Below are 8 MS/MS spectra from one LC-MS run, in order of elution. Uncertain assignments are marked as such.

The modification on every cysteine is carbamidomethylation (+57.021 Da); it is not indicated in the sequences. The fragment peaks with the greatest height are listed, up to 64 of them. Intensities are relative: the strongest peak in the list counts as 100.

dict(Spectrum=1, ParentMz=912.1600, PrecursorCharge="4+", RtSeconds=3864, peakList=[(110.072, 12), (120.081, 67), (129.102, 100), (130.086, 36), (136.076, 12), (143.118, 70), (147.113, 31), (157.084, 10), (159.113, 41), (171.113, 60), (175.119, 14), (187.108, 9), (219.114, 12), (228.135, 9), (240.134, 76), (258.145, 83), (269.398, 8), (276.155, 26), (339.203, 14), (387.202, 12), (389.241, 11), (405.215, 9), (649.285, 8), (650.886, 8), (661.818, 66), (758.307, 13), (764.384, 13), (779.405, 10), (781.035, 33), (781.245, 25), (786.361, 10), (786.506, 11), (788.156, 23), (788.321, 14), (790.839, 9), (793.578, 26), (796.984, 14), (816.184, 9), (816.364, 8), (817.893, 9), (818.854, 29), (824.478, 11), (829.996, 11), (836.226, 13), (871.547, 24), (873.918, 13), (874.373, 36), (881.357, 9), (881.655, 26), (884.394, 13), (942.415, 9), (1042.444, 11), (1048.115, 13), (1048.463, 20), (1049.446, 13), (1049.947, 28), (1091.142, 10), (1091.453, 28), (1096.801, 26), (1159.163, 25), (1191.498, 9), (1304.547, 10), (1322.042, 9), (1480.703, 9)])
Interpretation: VASVFANADKGDDEKN[+0.9840]TDNSEDSRAEDNFNLEK
Confidence: 0.40
Other possibilities: VASVFANADKGDDEKNTDNSEDSRAEDNFNLEK selected as M+1, 0.35; VASVFAN[+0.9840]ADKGDDEKNTDNSEDSRAEDNFNLEK, 0.10
Source protein: Protein polybromo-1 (PBRM1, Q86U86)
Peak annotations, taking the likeliest candidate: F immonium 120.081, y1-H2O 129.102, y1-NH3 130.086, a2 143.118, y1 147.113, int SV-CO 159.113, b2 171.113, int SV 187.108, int FA 219.114, int NL 228.135, b3-H2O 240.134, b3 258.145, y2 276.155, b4-H2O 339.203, y3 389.241, int ASVF 405.215, y11++ 661.818, y6 764.384, y14-NH3++ 818.854, y15++ 884.394, y28+++ 1048.115, b29+++ 1048.463, y18++ 1049.947, y31+++ 1159.163, y23++ 1322.042

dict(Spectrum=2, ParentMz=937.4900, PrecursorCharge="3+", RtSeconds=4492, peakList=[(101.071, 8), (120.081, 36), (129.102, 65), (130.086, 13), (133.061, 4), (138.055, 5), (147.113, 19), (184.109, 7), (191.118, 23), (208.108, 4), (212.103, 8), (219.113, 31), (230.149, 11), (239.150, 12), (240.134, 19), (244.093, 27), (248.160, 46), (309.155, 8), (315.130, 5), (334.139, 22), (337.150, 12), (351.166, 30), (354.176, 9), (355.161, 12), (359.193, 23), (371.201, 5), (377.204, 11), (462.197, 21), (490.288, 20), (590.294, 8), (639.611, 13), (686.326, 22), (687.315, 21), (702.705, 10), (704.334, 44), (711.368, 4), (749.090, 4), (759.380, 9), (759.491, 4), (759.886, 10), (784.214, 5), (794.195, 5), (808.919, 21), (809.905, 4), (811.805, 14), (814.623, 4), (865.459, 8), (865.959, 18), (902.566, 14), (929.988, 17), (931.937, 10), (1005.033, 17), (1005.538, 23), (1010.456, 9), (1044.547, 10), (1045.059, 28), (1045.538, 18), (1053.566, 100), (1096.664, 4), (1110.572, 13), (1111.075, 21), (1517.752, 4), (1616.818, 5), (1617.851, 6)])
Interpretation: FADQKNPPNQSSNERPPSLLVIETK selected as M+1
Confidence: 0.90
Other possibilities: none
Modified residues: none | Source protein: U2 snRNP-associated SURP motif-containing protein (U2SURP, O15042)
Peak annotations: Q immonium 101.071, F immonium 120.081, y1-H2O 129.102, y1-NH3 130.086, y1 147.113, int NP-CO 184.109, a2 191.118, int NP 212.103, b2 219.113, y2-H2O 230.149, int DQ 244.093, y2 248.160, int NPP 309.155, int ADQ 315.130, b3 334.139, y3-H2O 359.193, int QKN 371.201, y3 377.204, b4 462.197, y4 490.288, b5 590.294, b6-H2O 686.326, b6-NH3 687.315, b6 704.334, y8 902.566, y18++ 1005.033, y18++ 13C 1005.538, y19-H2O++ 1044.547, y19-NH3++ 1045.059, y19++ 1053.566, y10 1096.664, y20++ 1110.572, y20++ 13C 1111.075

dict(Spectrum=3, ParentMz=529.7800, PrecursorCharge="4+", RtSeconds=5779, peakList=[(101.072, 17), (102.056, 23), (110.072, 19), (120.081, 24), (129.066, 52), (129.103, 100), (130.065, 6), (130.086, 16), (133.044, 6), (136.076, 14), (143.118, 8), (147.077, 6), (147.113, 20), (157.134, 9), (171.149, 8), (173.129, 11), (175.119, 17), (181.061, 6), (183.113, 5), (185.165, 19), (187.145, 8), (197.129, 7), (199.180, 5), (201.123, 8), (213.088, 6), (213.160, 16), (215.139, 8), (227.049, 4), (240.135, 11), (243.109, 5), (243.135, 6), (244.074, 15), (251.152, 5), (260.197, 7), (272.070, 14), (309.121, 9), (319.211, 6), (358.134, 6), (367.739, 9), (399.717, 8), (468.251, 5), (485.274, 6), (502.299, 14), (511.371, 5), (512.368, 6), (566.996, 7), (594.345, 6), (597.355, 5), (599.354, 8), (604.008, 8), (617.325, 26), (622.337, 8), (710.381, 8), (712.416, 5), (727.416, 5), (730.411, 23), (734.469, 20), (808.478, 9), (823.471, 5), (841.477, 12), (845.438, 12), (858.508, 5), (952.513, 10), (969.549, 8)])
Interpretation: ECQSLRLELEKLN[+0.9840]NQLK
Confidence: 0.85
Other possibilities: none
Modified residues: deamidation on N13 | Source protein: Nucleoprotein TPR (TPR, P12270)
Peak annotations: Q immonium 101.072, a1 102.056, y1-H2O 129.103, y1-NH3 130.086, C(cam) immonium 133.044, y1 147.113, y2 260.197, b2-H2O 272.070, int N[+0.9840]NQ 358.134, y4-NH3 485.274, y4 502.299, y14+++ 566.996, y5 617.325, y6 730.411, y7-NH3 841.477, y7 858.508, y8-H2O 969.549

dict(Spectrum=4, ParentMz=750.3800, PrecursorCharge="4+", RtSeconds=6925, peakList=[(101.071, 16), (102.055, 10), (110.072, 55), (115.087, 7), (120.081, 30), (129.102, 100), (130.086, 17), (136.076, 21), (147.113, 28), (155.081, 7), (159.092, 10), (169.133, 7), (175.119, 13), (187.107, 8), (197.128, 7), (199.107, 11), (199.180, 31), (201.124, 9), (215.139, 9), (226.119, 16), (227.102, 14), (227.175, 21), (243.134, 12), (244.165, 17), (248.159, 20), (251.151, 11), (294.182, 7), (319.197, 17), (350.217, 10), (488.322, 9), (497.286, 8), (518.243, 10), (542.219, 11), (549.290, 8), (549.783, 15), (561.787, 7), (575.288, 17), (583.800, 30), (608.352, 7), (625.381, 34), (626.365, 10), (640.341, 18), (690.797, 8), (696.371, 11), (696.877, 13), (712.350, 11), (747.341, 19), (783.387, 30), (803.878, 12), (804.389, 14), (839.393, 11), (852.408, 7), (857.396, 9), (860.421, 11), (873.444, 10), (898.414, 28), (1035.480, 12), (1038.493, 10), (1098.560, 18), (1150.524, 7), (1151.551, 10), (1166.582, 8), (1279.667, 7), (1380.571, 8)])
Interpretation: KFVIHPESNNLIIIETDHN[+0.9840]AYTEATK
Confidence: 0.90
Other possibilities: none
Modified residues: deamidation on N19 | Source protein: Splicing factor 3B subunit 3 (SF3B3, Q15393)
Peak annotations: E immonium 102.055, H immonium 110.072, F immonium 120.081, y1-H2O 129.102, y1-NH3 130.086, Y immonium 136.076, y1 147.113, int PE-CO 199.107, int LI-CO 199.180, int IE-CO 215.139, int PE 227.102, int LI 227.175, int IE 243.134, y2 248.159, int IH 251.151, y3 319.197, int VIH 350.217, b4 488.322, int FVIH 497.286, y9++ 518.243, int PESNN 542.219, y5 549.290, b10-NH3++ 575.288, b10++ 583.800, b5-NH3 608.352, b5 625.381, b11++ 640.341, y12++ 690.797, b12++ 696.877, y6 712.350, y13++ 747.341, y7 783.387, y14++ 803.878, y15++ 860.421, y8 898.414, y9 1035.480, b10 1166.582, b11 1279.667

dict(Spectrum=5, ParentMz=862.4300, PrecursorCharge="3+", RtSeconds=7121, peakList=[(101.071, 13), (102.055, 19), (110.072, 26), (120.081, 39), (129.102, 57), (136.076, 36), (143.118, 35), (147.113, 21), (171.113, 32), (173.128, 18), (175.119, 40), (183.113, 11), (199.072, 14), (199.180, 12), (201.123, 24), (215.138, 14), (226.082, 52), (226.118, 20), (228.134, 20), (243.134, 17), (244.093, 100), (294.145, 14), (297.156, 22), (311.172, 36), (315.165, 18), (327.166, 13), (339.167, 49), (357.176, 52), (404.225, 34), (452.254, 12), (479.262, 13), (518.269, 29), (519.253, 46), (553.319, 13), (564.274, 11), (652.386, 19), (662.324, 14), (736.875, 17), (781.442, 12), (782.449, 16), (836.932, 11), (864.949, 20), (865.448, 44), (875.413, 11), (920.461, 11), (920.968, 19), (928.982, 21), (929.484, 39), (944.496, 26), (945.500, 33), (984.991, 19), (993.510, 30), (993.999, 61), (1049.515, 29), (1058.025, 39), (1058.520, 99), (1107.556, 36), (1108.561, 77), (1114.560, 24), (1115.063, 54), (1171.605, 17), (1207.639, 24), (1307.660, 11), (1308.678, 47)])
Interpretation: ENLLEEQGSIALRQEQIDN[+0.9840]QTR
Confidence: 0.70
Other possibilities: ENLLEEQGSIALRQEQ[+0.9840]IDNQTR, 0.20
The fragments leave the site open.
Source protein: Spectrin alpha chain, non-erythrocytic 1 (SPTAN1, Q13813)
Peak annotations, taking the likeliest candidate: Q immonium 101.071, a1 102.055, int SI-CO 173.128, y1 175.119, int SI-H2O 183.113, int SI 201.123, int LE-CO 215.138, b2-H2O 226.082, int NL 228.134, int LE 243.134, b2 244.093, b3-H2O 339.167, b3 357.176, y3 404.225, b4-H2O 452.254, y4 519.253, y12++ 736.875, y14++ 836.932, y15++ 865.448, y7 875.413, y16-H2O++ 920.461, y16-NH3++ 920.968, y16++ 929.484, y17-H2O++ 984.991, y17++ 993.999, y18-H2O++ 1049.515, y18++ 1058.520, y19++ 1115.063, y20++ 1171.605

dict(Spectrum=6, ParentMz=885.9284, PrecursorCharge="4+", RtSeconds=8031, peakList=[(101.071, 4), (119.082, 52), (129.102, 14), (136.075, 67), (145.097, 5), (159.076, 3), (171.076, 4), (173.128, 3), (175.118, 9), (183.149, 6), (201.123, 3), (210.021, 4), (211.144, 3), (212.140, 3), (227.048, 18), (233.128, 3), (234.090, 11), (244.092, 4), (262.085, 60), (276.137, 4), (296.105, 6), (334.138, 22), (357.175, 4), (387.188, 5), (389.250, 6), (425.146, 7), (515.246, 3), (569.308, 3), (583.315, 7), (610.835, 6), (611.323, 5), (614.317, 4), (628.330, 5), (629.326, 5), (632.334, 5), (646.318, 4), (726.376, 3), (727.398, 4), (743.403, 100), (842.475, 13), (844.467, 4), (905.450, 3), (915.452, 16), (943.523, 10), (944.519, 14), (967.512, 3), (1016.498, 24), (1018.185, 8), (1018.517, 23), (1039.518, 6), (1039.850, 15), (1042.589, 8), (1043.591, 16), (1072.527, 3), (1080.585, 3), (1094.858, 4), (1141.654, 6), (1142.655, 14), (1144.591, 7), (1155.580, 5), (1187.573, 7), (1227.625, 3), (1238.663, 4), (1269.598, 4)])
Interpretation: TCYPLESRPSLSLGTITDEEM[+15.9949]KTGDPQETLR
Confidence: 0.90
Other possibilities: none
Modified residues: oxidation on M21 | Source protein: Nuclear mitotic apparatus protein 1 (NUMA1, Q14980)
Peak annotations: Q immonium 101.071, Y immonium 136.075, int SL-CO 173.128, y1 175.118, int PL-CO 183.149, int SL 201.123, int PL 211.144, a2 234.090, b2 262.085, int M[+15.9949]K 276.137, y3 389.250, b3 425.146, int PLESR 583.315, y11-CH4SO++ 614.317, y5-NH3 629.326, y11++ 646.318, y6-NH3 726.376, y6 743.403, y8 915.452, y9 1016.498, y28+++ 1039.518, y28+++ 13C 1039.850, y10 1144.591, y11-CH4SO 1227.625
Another precursor seems to contribute: TGIDQLVVTPISQAQAK, charge 2, m/z 884.99; its peaks: b2 159.076, b4 387.188, b5 515.246, b6 628.330, y6 632.334, b7 727.398, y8 842.475, y9 943.523, y10 1042.589, y11 1141.654

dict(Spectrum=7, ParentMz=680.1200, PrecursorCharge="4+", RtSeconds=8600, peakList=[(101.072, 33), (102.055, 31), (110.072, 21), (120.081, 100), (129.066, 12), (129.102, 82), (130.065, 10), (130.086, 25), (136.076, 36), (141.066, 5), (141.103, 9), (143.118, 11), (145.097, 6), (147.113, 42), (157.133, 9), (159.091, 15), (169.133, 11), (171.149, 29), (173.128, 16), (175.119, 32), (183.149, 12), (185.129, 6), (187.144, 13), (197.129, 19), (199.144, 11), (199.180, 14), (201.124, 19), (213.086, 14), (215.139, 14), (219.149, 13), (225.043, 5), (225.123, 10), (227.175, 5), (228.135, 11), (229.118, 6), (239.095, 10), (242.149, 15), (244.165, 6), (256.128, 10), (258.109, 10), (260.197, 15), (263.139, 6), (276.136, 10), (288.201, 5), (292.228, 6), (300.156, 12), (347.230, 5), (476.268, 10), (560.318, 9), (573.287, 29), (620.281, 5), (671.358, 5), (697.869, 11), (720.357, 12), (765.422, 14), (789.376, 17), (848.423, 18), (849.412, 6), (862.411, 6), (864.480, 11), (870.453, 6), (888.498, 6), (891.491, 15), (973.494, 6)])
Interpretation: KSEEVFQLQEQINKQGLEIESLK
Confidence: 0.90
Other possibilities: none
Modified residues: none | Source protein: Golgin subfamily B member 1 (GOLGB1, Q14789)
Peak annotations: Q immonium 101.072, E immonium 102.055, F immonium 120.081, y1-H2O 129.102, y1-NH3 130.086, y1 147.113, y2 260.197, int GLE 300.156, y3 347.230, y4 476.268, b5 573.287, b6 720.357, b7 848.423, y15-NH3++ 870.453, y8 888.498

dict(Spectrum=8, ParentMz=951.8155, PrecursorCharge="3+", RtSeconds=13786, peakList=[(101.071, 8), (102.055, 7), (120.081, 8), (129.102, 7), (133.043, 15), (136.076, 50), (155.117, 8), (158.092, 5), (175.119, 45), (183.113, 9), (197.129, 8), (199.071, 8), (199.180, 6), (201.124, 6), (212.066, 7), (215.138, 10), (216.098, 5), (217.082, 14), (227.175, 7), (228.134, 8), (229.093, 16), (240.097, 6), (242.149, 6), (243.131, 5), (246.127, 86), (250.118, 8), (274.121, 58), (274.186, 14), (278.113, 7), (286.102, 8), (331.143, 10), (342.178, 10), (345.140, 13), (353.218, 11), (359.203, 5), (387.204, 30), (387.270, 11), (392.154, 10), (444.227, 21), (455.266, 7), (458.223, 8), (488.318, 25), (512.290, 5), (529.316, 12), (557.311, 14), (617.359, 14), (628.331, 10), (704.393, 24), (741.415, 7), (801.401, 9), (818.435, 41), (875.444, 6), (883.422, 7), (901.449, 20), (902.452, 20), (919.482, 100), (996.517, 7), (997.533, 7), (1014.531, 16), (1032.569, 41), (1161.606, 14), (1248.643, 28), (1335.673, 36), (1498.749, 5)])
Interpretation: CLLGLSEQLLNNYSSEITNSETLVR
Confidence: 0.99
Other possibilities: none
Modified residues: only the fixed ones | Source protein: Serine-protein kinase ATM (ATM, Q13315)
Peak annotations: Q immonium 101.071, E immonium 102.055, a1 133.043, Y immonium 136.076, y1-NH3 158.092, y1 175.119, int LS-H2O 183.113, int IT-H2O 197.129, int SE-H2O 199.071, int LL-CO 199.180, int LS 201.124, int IT 215.138, int TN 216.098, int SE 217.082, int LL 227.175, int LN 228.134, int NN 229.093, int QL 242.149, int EI 243.131, a2 246.127, int NY-CO 250.118, b2 274.121, y2 274.186, int NY 278.113, int LNN 342.178, int SEQ 345.140, b3 387.204, y3 387.270, int NNY 392.154, b4 444.227, int LSEQ 458.223, y4 488.318, a5 529.316, b5 557.311, y5 617.359, y6 704.393, y7-NH3 801.401, y7 818.435, b8 901.449, y8-NH3 902.452, y8 919.482, b9-H2O 996.517, b9 1014.531, y9 1032.569, y10 1161.606, y11 1248.643, y12 1335.673, y13 1498.749

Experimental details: The biological source of the sample is Homo sapiens. The sample: material: peripheral blood mononuclear cells; treatment: untreated control; extract: nuclear proteins; method: Q Exactive LC-MS/MS. Cleavage enzyme: trypsin. Fragmentation type: HCD.